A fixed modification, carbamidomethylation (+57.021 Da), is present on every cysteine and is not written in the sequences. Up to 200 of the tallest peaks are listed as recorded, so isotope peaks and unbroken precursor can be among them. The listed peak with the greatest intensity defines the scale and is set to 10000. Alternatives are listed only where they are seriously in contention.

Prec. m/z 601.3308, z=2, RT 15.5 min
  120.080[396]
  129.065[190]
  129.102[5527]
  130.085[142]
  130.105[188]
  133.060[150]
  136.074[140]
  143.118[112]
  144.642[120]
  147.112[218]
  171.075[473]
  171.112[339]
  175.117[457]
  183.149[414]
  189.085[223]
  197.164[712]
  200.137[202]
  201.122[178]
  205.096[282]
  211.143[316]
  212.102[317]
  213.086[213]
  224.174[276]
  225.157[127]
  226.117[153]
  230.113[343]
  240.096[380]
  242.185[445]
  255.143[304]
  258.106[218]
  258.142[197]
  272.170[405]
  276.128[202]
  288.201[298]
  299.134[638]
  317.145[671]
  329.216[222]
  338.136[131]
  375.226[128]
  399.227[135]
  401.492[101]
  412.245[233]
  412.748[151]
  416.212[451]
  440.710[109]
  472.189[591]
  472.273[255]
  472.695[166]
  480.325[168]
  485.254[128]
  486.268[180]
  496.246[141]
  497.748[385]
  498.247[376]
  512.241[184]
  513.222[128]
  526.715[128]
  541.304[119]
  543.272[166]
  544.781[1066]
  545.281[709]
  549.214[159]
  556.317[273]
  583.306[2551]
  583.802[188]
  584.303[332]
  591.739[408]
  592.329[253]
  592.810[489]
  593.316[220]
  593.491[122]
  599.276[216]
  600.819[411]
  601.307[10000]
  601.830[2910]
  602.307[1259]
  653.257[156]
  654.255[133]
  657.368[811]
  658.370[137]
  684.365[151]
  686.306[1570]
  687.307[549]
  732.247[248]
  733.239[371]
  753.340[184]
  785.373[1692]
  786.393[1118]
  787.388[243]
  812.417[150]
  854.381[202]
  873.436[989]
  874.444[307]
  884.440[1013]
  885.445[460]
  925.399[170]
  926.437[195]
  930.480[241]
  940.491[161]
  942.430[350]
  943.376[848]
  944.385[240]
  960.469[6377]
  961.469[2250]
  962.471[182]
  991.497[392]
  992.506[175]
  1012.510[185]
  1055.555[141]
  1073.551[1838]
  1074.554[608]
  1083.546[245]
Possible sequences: {"KISSETGNLPR": "99%"}
Calculated mass: 1200.6463 Da
Error: +0.7 ppm
Cleavages seen: 7 of 10
From protein: Tubulin--tyrosine ligase-like protein 12 (ttll-12, Q09512)
Species: Caenorhabditis elegans
Measured neutral mass: 1200.647 Da
Order not fixed by the main ion series: S4-E5, G7-L9
Fragment ions:
| m/z | ion |
|---|---|
| 175.12 | y1+ +R |
| 272.17 | y2+ +P |
| 556.32 | y5+ +GNL |
| 657.37 | y6+ +T |
| 873.44 | y8+ +SE |
| 960.47 | y9+ +S |
| 1073.55 | y10+ +I |
| 242.19 | b2+ +KI |
| 329.22 | b3+ +S |
| 930.48 | b9+ |
| 255.14 | y2-NH3+ |
| 224.17 | b2-H2O+ |
| 225.16 | b2-NH3+ |
| 592.81 | parent-NH3++ |
| 593.32 | parent-NH3++ M+1 |
| 658.37 | y6+ M+1 |
| 874.44 | y8+ M+1 |
| 961.47 | y9+ M+1 |
| 962.47 | y9+ M+2 |
| 1074.55 | y10+ M+1 |

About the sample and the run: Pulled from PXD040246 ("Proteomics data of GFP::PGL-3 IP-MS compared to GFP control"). Derived from Caenorhabditis elegans. The sample: material: embryos; treatment: heat stress (26 °C); extract: GFP-Trap immunoprecipitation. The proteins underwent trypsin digestion. For these measurements the instrument was Orbitrap Exploris 480 and fragmentation was done by HCD.